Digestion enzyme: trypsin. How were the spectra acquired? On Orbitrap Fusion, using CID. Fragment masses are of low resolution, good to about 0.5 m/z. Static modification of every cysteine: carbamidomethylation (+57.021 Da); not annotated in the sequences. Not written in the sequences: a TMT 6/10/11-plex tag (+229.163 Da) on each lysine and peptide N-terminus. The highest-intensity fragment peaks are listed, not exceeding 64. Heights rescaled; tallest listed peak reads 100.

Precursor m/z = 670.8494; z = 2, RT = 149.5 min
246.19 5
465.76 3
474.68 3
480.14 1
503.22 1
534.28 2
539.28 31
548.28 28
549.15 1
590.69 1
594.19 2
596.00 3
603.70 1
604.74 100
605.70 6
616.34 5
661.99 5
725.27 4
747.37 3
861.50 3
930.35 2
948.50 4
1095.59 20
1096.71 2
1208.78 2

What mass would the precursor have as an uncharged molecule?
The calculation (m/z − 1.00728) × 2 returns 1339.684 Da.

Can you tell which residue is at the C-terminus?
It is asparagine (N).

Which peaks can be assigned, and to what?
y_2 +IN = 246.19, y_4 +SF = 480.14, y_6 +MN = 725.27, b_3 +AMA = 503.22, b_4 +I = 616.34, b_5 +M = 747.37, b_6 +N = 861.50, b_7 +S = 948.50, b_8 +F = 1095.59, b_8++ = 548.28, b_9 +I = 1208.78, b_7-H2O = 930.35, prec-H2O++ = 661.99, b_8 iso1 = 1096.71

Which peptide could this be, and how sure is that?
AMAIMNSFIN
Conf.: 99%
Lower-ranked matches: nothing close

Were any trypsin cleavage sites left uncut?
Missed cleavages: none.

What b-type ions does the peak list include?
b3, b4, b5, b6, b7, b8 and b9.

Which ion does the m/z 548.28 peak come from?
You are looking at b_8++ at m/z 548.28, which corresponds to the first 8 residues (AMAIMNSF), charge 2+.

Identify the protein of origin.
Histone H2B (PAPYR_3997, A0ABQ8UJD0), residues 60 to 69.